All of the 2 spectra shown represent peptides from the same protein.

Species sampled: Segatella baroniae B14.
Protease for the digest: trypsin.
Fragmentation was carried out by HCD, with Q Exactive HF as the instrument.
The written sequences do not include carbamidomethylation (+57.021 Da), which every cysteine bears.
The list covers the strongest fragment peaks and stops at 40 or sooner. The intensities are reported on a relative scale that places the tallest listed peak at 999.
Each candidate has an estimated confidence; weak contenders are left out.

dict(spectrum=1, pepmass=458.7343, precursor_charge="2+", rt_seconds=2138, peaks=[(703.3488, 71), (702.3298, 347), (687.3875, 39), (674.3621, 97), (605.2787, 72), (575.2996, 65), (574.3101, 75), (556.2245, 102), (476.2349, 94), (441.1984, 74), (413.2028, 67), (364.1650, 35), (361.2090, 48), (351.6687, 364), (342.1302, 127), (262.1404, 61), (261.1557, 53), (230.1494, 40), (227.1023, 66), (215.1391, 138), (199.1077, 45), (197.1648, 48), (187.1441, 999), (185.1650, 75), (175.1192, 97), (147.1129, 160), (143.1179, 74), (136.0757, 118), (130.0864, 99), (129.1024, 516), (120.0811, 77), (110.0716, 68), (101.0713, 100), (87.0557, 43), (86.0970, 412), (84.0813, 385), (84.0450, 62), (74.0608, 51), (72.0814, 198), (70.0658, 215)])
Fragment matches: a2 = 187.1441 | y1-18 = 129.1024 | immonium L/I = 86.0970 | immonium K-17 = 84.0813 | y6^2 = 351.6687 | y6 = 702.3298 | immonium P = 70.0658 | immonium V = 72.0814 | y1 = 147.1129 | b2 = 215.1391 | internal PED = 342.1302 | internal PEDVD = 556.2245 | y1-17 = 130.0864 | y4 = 476.2349 | internal PEDV = 441.1984 | y5 = 605.2787 | internal PE = 227.1023 | immonium E-18 = 84.0450 | y2 = 262.1404 | a1 = 74.0608 | y3 = 361.2090 | internal PE-28 = 199.1077
Candidate peptides:
1) TLPEDVDK	99%

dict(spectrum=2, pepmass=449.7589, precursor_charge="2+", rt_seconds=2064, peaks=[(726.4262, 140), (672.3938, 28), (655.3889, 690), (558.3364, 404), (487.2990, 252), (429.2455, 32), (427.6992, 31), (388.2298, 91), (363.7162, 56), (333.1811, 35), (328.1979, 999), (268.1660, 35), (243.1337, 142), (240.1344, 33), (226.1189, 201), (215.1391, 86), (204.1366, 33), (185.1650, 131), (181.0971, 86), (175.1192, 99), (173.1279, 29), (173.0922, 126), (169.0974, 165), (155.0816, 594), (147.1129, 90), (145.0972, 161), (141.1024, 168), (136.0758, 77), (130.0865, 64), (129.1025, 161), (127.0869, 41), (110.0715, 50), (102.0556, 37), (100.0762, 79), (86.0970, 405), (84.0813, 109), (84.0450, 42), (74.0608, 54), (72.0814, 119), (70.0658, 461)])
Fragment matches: y6^2 = 328.1979 | y6 = 655.3889 | b2-18 = 155.0816 | immonium P = 70.0658 | y5 = 558.3364 | y4 = 487.2990 | b3-18 = 226.1189 | internal AP-28 = 141.1024 | internal AP = 169.0974 | a2 = 145.0972 | y7 = 726.4262 | b2 = 173.0922 | immonium V = 72.0814 | y1 = 175.1192 | y3 = 388.2298 | y7^2 = 363.7162 | immonium T = 74.0608 | internal PAV = 268.1660 | internal APA = 240.1344
Candidate peptides:
1) ATAPAVNVR	99%

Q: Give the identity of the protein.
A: Small heat shock protein (hsp20, D8DTJ5).

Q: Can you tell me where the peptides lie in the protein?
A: ATAPAVNVR (32-40), TLPEDVDK (104-111).

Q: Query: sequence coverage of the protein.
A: The peptides include 17 of the 145 residues of the protein (12%).